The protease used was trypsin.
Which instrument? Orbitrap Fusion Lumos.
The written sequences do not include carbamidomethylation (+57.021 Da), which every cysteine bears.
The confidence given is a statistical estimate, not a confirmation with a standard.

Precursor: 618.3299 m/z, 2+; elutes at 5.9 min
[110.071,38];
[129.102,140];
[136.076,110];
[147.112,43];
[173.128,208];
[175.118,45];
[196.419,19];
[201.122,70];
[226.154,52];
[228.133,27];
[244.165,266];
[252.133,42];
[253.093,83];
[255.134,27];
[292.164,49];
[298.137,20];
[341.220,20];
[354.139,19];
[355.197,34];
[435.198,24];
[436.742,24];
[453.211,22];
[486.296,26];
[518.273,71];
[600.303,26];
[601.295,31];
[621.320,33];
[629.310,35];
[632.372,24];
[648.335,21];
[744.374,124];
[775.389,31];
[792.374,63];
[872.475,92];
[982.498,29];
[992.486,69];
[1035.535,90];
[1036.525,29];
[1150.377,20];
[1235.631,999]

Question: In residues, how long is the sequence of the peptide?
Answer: Its length is 10 residues.

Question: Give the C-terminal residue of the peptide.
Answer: Lysine (K)

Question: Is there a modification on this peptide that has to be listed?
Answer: No, nothing to report.

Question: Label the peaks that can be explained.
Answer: y1 (147.112), y2 (244.165), y4 (486.296), y6 (744.374), y7 (872.475), y7 2+ (436.742), y8 (1035.535), y8 2+ (518.273), b2 (201.122), b5 (621.320), b8 (992.486), y1-H2O (129.102), y2-H2O (226.154), y3-H2O (355.197), a2 (173.128), Imm-Y (136.076)

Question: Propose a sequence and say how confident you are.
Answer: SLYKEELEPK
Confidence in the match: very strong, 99%

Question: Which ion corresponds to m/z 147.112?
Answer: m/z 147.112 corresponds to y1, i.e. the last residue (K), charge 1+.

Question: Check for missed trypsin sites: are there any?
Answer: Missed after K4; count 1.

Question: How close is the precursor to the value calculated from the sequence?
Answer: Calculated m/z: 618.3295; error: +0.6 ppm.